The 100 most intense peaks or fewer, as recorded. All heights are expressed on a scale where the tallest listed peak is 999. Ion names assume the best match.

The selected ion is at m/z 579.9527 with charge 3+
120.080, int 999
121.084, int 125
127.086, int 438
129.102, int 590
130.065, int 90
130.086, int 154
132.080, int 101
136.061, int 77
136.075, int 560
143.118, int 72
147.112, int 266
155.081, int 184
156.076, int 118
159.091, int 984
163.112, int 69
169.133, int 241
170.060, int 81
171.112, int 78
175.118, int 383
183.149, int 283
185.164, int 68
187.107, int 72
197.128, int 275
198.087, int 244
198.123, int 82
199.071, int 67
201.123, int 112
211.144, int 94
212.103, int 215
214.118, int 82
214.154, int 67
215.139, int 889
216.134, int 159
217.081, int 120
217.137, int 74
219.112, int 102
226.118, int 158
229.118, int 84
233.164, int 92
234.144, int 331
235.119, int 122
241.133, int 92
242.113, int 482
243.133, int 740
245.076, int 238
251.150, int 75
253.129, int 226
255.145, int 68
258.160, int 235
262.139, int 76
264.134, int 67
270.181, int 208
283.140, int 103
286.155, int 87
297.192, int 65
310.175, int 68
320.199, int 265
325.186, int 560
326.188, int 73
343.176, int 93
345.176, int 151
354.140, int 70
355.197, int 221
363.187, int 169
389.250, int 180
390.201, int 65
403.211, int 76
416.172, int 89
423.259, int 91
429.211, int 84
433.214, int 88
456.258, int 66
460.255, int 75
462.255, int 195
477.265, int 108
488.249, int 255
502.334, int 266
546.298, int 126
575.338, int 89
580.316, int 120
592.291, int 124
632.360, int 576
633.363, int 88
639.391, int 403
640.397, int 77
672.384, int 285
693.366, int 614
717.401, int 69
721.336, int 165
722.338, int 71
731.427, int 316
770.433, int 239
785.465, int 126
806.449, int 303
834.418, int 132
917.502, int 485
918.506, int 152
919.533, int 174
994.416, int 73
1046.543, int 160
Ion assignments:
y_1-H2O: 129.102
imm. Y: 136.075
b_3: 325.186
b_2: 197.128
y_1: 147.112
b_4: 488.249
a_2: 169.133
y_6: 721.336
y_1-NH3: 130.086
y_7: 834.418
y_5: 592.291
y_4: 477.265
y_2: 262.139
a_4: 460.255
b_3 iso1: 326.188
y_3-NH3^2+: 187.107
y_6 iso1: 722.338
a_3: 297.192
Top candidate: [Delta:H(2)C(2)]-VAQYMADVLEDSKDK
Assignment confidence: moderate, 75%
Close rivals: nothing close
Observed mass: 1736.836 Da

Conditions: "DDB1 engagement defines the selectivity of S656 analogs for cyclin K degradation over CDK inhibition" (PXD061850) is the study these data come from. Organism(s): Homo sapiens. Cleavage enzyme: trypsin. The instrument in this experiment was Q Exactive HF; ions were fragmented by HCD.